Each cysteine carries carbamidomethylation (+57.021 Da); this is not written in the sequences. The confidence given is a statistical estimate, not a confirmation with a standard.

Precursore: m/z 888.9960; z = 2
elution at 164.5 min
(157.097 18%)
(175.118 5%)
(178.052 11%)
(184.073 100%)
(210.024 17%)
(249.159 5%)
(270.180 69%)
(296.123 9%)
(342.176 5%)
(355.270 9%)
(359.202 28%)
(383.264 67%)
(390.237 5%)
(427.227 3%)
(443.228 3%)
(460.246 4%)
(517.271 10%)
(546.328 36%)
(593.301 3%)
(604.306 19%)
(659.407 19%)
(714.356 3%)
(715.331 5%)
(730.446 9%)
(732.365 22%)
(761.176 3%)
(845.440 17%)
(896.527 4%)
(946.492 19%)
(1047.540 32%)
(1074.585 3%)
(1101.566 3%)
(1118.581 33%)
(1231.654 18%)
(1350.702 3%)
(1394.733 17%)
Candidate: [Carbamyl]-LLIYKASTLESGVPSR
How sure: tentative
Not ruled out: none
Precursor neutral mass: 1775.977 Da
Peak assignments:
* 270.180 = b2+
* 383.264 = b3+
* 546.328 = b4+
* 359.202 = y3+
* 1231.654 = y12+
* 157.097 = b1+
* 1394.733 = y13+
* 355.270 = a3+
* 342.176 = y3-NH3+
* 175.118 = y1+
* 390.237 = internal LIY

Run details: The sample was sourced from Salmo salar. Recorded for this sample: material: blood plasma. Protein cleavage by trypsin. The mass spectrometer used for acquisition was Q Exactive.